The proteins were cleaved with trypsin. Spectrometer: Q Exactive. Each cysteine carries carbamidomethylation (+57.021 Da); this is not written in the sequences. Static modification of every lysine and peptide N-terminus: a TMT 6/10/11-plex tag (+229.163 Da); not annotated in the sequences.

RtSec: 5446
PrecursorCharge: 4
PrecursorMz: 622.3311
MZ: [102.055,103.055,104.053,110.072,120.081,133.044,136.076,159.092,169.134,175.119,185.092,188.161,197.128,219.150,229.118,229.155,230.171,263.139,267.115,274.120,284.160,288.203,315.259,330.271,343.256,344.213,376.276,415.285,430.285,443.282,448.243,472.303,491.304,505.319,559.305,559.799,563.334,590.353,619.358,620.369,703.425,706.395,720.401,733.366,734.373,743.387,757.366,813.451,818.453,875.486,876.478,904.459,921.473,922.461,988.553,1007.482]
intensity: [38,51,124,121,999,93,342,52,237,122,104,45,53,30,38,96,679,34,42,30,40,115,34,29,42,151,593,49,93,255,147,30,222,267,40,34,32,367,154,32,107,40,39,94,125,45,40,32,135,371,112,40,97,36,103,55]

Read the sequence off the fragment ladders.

The uncharged mass of the precursor at m/z 622.3311 (4+) is 2485.295 Da.

y ladder as read from the C-terminus, with water plus a proton (19.018) as the base:
y1 376.276: +357.258 = K(+229.16)
y2 505.319: +129.043 = E
y3 619.358: +114.039 = N
y4 720.401: +101.043 = T
y6 921.473: +201.072 = a gap that could be N + S
MH+ minus the last y ion: 1564.83 = an unassigned stretch

With a proton (1.007) as the starting point, the b ladder from the N-terminus reads:
b1 344.213: +343.206 = N with the terminal +229.16
b2 443.282: +99.069 = V
b3 590.353: +147.071 = F
b4 703.425: +113.072 = L/I
b5 818.453: +115.028 = perhaps D
b6 875.486: +57.033 = G
b7 988.553: +113.067 = L/I

The complement of y 921.473 lies 577.28 from b 988.553: an unassigned stretch

These singly charged ions give only part of the sequence: NVFL<gap 115.028>GL<gap 577.28><gap 201.072>TNEK. I and L are not distinguished.

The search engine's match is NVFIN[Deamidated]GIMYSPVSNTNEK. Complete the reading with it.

- N[Deamidated]: calculated 115.027, observed 115.028
- MYSPV: calculated 577.257, observed 577.28
- SN: calculated 201.075, observed 201.072
Calculated mass 2485.293 Da; observed 2485.295 Da.

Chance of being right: 99%
Fragment assignments: [(376.276, "y1"), (505.319, "y2"), (619.358, "y3"), (720.401, "y4"), (921.473, "y6"), (559.305, "y8++"), (344.213, "b1"), (443.282, "b2"), (590.353, "b3"), (703.425, "b4"), (818.453, "b5"), (875.486, "b6"), (988.553, "b7"), (904.459, "y6-NH3"), (415.285, "a2"), (169.134, "PV-CO internal"), (185.092, "SP internal"), (197.128, "PV internal"), (229.118, "IN[Deamidated] internal"), (284.160, "SPV internal"), (102.055, "imm(E)"), (104.053, "imm(M)"), (120.081, "imm(F)"), (136.076, "imm(Y)"), (230.171, "tag ion")]